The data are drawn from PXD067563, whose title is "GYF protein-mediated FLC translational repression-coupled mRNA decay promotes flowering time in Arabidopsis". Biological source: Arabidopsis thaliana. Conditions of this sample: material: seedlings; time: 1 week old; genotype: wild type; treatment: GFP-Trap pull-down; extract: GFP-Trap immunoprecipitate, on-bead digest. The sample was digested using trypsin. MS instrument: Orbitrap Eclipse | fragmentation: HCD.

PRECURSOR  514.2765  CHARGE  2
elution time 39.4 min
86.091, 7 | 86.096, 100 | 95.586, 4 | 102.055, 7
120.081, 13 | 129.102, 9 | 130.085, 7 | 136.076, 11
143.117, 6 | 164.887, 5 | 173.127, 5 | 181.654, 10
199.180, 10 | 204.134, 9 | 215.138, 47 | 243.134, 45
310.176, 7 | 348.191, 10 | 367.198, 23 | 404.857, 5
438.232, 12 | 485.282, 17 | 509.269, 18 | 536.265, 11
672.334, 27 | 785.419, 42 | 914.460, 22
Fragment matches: 86.10: imm. L/I; 102.06: imm. E; 129.10: y1-H2O; 130.09: y1-NH3; 136.08: imm. Y; 204.13: y2; 215.14: a2; 243.13: b2; 348.19: LYA internal; 367.20: y3; 438.23: y4; 509.27: y5; 672.33: y6; 785.42: y7; 914.46: y8
Best match: IELYAAYGK (prob. 0.99)
PTMs: none
Calculated mass: 1026.5386 Da
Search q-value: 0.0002
Precursor neutral mass: 1026.538 Da